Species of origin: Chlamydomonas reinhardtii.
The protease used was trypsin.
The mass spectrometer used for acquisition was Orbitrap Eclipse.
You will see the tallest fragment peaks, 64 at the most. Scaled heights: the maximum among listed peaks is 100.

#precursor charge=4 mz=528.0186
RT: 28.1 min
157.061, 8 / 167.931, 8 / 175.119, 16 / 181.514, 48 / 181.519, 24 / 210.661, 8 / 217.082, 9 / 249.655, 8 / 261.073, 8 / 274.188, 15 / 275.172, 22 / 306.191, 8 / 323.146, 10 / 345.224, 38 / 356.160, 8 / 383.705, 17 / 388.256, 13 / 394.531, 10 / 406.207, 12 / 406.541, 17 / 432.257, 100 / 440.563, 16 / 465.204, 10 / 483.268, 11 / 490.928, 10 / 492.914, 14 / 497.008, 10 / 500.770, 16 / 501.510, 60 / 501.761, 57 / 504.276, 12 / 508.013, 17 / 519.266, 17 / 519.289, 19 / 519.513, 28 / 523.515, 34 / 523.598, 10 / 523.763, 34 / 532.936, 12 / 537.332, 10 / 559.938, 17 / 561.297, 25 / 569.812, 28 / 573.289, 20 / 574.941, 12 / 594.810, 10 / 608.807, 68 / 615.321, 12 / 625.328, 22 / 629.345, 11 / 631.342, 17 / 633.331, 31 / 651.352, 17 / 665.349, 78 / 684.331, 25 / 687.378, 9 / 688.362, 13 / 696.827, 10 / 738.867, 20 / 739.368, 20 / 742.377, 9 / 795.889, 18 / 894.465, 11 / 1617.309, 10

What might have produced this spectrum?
{"TDGPKANPLHNALM(ox)NSSAVR": 0.99}

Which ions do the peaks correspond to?
175.12 y1
274.19 y2
345.22 y3
432.26 y4
519.29 y5
633.33 y6
217.08 b2
684.33 b7
894.47 b9
573.29 b11²⁺
608.81 b12²⁺
406.21 b12³⁺
665.35 b13²⁺
738.87 b14²⁺
492.91 b14³⁺
795.89 b15²⁺
559.94 b16³⁺
615.32 y6-H2O
523.52 p-H2O⁴⁺
523.76 p-NH3⁴⁺
323.15 int. HNA
406.54 b12³⁺ M+1
739.37 b14²⁺ M+1

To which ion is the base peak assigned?
The peak at m/z 432.257 comes from y4, that is, the last 4 residues (SAVR), charge 1+.